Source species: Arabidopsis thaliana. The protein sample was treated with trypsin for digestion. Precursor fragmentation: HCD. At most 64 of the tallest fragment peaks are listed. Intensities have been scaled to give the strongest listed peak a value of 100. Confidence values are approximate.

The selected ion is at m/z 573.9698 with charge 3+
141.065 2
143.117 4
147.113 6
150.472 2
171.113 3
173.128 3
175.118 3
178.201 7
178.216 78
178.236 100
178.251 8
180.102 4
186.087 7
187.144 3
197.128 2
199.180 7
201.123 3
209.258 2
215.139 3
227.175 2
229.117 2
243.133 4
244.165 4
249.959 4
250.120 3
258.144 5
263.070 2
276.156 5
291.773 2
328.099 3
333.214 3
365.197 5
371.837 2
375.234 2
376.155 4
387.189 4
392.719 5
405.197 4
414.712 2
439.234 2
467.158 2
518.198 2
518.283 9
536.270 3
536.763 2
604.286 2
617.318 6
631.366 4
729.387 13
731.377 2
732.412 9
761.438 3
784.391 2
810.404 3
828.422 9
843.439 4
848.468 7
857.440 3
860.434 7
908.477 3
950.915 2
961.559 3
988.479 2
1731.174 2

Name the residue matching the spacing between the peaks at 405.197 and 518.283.
That is a gap of 113.086, so it matches leucine or isoleucine (L/I) (residue mass 113.084).

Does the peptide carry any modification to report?
No, nothing to report.

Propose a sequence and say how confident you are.
RKLESDMQTILEEK [confident, 99%]

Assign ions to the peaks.
147.113 [y1] | 276.156 [y2] | 405.197 [y3] | 518.283 [y4] | 631.366 [y5] | 732.412 [y6] | 729.387 [b6] | 365.197 [b6^2] | 860.434 [b7] | 988.479 [b8] | 258.144 [y2-H2O] | 387.189 [y3-H2O] | 843.439 [y7-NH3] | 536.270 [b9-H2O^2]

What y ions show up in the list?
y1, y2, y3, y4, y5 and y6.

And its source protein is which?
Protein CROWDED NUCLEI 1 (CRWN1, F4HRT5), residues 616 to 629 (shared; other genes: 2).